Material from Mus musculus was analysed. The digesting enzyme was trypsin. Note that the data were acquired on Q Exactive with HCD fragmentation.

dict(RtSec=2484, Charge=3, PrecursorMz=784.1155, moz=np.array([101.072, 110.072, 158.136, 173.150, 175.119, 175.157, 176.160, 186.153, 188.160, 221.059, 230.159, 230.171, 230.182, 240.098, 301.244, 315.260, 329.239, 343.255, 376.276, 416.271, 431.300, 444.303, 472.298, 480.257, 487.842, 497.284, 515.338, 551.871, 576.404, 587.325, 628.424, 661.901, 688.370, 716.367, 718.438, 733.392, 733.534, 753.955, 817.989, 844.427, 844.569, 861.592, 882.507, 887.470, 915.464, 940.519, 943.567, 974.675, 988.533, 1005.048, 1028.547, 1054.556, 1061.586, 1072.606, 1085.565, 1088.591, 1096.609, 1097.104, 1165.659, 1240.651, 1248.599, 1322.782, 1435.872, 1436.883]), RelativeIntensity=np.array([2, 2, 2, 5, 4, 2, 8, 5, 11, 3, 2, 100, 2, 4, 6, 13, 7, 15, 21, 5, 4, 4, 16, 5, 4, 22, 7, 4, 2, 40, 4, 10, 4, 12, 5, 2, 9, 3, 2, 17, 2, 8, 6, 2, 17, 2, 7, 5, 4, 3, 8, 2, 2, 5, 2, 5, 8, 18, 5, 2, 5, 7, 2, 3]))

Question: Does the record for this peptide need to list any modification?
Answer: Yes. Present: a TMT 6/10/11-plex tag on the N-terminus, dioxidation on M9, a TMT 6/10/11-plex tag on K13 and a TMT 6/10/11-plex tag on K14.

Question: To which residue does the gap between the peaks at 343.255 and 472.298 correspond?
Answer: Subtraction gives 129.043, which matches the residue mass of glutamate (E) (129.043).

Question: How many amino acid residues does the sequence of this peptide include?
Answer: Peptide length = 14 residues.

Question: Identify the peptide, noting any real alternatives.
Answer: (+229.16)-IEDEQALGM(+31.99)QLQK(+229.16)K(+229.16)
Chance of being right: 90%

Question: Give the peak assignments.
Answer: 101.072 -> immonium Q | 221.059 -> internal GM(+31.99) | 230.171 -> intact tag | 315.260 -> a1 | 343.255 -> b1 | 376.276 -> y1 | 431.300 -> y3 2+ | 444.303 -> a2 | 472.298 -> b2 | 487.842 -> y4 2+ | 551.871 -> y5 2+ | 587.325 -> b3 | 661.901 -> y7 2+ | 688.370 -> a4 | 716.367 -> b4 | 718.438 -> y8 2+ | 733.534 -> y2 | 753.955 -> y9 2+ | 817.989 -> y10 2+ | 844.427 -> b5 | 844.569 -> y3-NH3 | 861.592 -> y3 | 882.507 -> y11 2+ | 887.470 -> a6 | 915.464 -> b6 | 974.675 -> y4 | 1028.547 -> b7 | 1085.565 -> b8 | 1248.599 -> b9 | 1322.782 -> y7 | 1435.872 -> y8 | 1436.883 -> y8 isotope

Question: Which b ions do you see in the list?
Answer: b1, b2, b3, b4, b5, b6, b7, b8 and b9.

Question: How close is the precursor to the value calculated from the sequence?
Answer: Computed m/z 784.1134, giving +2.7 ppm error.

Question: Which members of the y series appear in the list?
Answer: y1, y2, y3, y4, y5, y7, y8, y9, y10 and y11.